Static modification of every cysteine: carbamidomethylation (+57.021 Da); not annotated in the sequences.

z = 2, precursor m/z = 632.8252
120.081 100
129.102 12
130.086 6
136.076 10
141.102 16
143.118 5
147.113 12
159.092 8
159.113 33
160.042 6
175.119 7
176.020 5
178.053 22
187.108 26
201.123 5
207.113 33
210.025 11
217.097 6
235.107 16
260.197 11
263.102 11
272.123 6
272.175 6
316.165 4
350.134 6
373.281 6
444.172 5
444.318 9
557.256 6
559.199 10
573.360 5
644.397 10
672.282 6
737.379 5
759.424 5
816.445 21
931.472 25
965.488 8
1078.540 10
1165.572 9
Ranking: {"VSFDGDAEAIIK": "99%"}
Molecular formula: C56H89N13O20; Precursor error: +0.9 ppm; Share of listed intensity explained: 73%; Backbone bonds with an ion: 11 of 11; Neutral mass: 1263.636 Da
Identified fragments:
120.081  immonium F
129.102  y1-H2O+
130.086  y1-NH3+
147.113  y1+
159.113  a2+
187.108  b2+
207.113  int. SF-CO
217.097  int. SF-H2O
235.107  int. SF
260.197  y2+
263.102  int. FD
272.123  int. AEA
316.165  b3-H2O+
350.134  int. SFD
373.281  y3+
444.318  y4+
573.360  y5+
644.397  y6+
759.424  y7+
816.445  y8+
931.472  y9+
1078.540  y10+
1165.572  y11+

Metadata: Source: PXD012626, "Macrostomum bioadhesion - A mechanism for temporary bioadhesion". This sample is of Macrostomum lignano origin. Experimental condition: strain: DV1; material: adhesive footprints. For digestion, trypsin was used. The spectra come from Q Exactive, and fragmentation was by HCD.